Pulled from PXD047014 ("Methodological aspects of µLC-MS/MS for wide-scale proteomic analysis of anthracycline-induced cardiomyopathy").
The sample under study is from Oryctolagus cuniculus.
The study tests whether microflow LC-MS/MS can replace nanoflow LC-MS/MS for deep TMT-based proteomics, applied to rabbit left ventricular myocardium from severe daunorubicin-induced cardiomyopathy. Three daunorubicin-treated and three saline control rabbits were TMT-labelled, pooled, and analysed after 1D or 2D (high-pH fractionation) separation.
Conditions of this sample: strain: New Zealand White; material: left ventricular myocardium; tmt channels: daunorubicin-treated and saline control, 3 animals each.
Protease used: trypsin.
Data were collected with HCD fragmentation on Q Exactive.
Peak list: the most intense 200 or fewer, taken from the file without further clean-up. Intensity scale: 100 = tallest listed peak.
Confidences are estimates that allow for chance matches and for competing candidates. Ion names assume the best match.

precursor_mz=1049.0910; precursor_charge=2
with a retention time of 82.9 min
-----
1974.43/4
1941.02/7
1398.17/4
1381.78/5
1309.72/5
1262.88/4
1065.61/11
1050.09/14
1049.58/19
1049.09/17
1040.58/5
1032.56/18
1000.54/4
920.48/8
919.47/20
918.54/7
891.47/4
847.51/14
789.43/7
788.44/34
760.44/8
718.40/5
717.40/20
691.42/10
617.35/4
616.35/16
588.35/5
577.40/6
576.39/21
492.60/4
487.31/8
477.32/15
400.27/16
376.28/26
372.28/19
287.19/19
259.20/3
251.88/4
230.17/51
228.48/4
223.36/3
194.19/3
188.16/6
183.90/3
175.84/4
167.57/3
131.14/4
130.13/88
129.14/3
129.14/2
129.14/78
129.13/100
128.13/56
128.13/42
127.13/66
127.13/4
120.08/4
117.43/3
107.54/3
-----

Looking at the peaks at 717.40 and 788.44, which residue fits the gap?
The gap equals 71.04 and corresponds to alanine (A), which has a residue mass of 71.04.

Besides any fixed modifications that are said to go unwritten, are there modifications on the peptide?
Yes, the peptide has a TMT 6/10/11-plex tag on the N-terminus and a TMT 6/10/11-plex tag on K16.

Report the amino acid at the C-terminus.
K, that is, lysine.

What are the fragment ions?
376.28 is y1 | 477.32 is y2 | 576.39 is y3 | 691.42 is y4 | 847.51 is y6 | 918.54 is y7 | 1065.61 is y8 | 1309.72 is y10 | 287.19 is b1 | 400.27 is b2 | 487.31 is b3 | 616.35 is b4 | 717.40 is b5 | 788.44 is b6 | 919.47 is b7 | 1032.56 is b8 | 259.20 is a1 | 372.28 is a2 | 588.35 is a4 | 760.44 is a6 | 891.47 is a7 | 1040.58 is precursor-NH3 2+ | 1049.09 is precursor 2+ | 120.08 is Imm-F | 230.17 is cleaved tag | 127.13 is reporter ion | 127.13 is reporter ion | 128.13 is reporter ion | 128.13 is reporter ion | 129.13 is reporter ion | 129.14 is reporter ion | 129.14 is reporter ion | 129.14 is reporter ion | 130.13 is reporter ion | 131.14 is reporter ion | 577.40 is y3 isotope | 617.35 is b4 isotope | 718.40 is b5 isotope | 789.43 is b6 isotope | 920.48 is b7 isotope | 1049.58 is precursor 2+ isotope | 1050.09 is precursor 2+ 2nd isotope

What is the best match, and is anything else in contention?
[TMT6plex]-GISETAMIFAGVDVTK[TMT6plex]
Est. probability: 0.99

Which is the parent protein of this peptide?
Succinate dehydrogenase [ubiquinone] flavoprotein subunit, mitochondrial (SDHA, G1U7G6), residues 404 to 419.

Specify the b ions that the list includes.
b1, b2, b3, b4, b5, b6, b7 and b8.